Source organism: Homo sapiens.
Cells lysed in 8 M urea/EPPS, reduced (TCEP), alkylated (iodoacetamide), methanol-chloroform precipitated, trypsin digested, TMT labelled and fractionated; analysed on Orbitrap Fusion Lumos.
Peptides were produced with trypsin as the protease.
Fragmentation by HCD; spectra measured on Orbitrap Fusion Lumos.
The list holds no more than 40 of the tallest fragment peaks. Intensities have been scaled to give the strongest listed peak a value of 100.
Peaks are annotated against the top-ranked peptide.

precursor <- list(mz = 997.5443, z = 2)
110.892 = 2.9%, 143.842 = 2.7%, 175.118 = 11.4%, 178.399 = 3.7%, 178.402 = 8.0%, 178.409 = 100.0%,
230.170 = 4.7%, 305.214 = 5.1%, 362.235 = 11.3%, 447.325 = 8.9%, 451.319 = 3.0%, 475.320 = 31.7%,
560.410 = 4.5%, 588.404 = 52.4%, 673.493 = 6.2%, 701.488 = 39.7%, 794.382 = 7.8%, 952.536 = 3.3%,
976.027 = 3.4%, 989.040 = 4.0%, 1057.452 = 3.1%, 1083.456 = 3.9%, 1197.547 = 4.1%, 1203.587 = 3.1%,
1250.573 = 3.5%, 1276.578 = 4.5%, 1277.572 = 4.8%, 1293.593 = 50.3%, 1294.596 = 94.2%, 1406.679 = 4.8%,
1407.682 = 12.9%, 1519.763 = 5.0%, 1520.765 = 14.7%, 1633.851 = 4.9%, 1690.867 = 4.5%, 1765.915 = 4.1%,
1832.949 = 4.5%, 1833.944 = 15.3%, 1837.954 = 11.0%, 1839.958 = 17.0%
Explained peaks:
175.118  y1
305.214  intact tag
362.235  b1
447.325  a2
475.320  b2
560.410  a3
588.404  b3
673.493  a4
701.488  b4
794.382  y7
1083.456  y9
1293.593  y11
1406.679  y12
1519.763  y13
Rank 1: (tmtpro)-GILIPLC(cam)ESGTC(cam)TLR - 99%
Calculated mass: 1993.0661 Da | Precursor error: +4.0 ppm | Intensity explained: 42% | Bonds covered: 7 of 14